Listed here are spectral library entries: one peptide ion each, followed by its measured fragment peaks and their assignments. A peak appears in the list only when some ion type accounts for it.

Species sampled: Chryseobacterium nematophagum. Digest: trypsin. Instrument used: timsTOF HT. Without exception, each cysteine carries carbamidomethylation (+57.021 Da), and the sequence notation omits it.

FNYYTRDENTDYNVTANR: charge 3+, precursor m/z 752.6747
m_z 262.116; i 7.9; label b2+
m_z 360.200; i 9.7; label y3+
m_z 425.185; i 13.1; label b3+
m_z 461.245; i 77.3; label y4+
m_z 560.319; i 22.7; label y5+
m_z 602.255; i 7.4; label b9++
m_z 674.359; i 50.5; label y6+
m_z 837.424; i 61.4; label y7+
m_z 848.841; i 6.4; label b13++
m_z 907.403; i 9.2; label y15-H2O++
m_z 916.419; i 23.3; label y15++
m_z 952.452; i 22.7; label y8+
m_z 988.934; i 12.7; label y16-H2O++
m_z 1054.962; i 10.3; label y17++
m_z 1276.568; i 15.1; label a10+
m_z 1304.553; i 15.0; label b10+
m_z 1401.554; i 29.5; label b11-H2O+
m_z 1419.591; i 53.4; label b11+
m_z 1565.633; i 9.3; label b12-NH3+
m_z 1668.764; i 77.0; label y14+
m_z 1696.708; i 13.0; label b13+
m_z 1778.720; i 15.3; label b14-NH3+
m_z 1976.863; i 29.2; label y16-H2O+
m_z 1994.888; i 86.6; label y16+
m_z 2091.923; i 15.9; label y17-NH3+
m_z 2256.006; i 100.0; label prec+
Estimated probability: 99%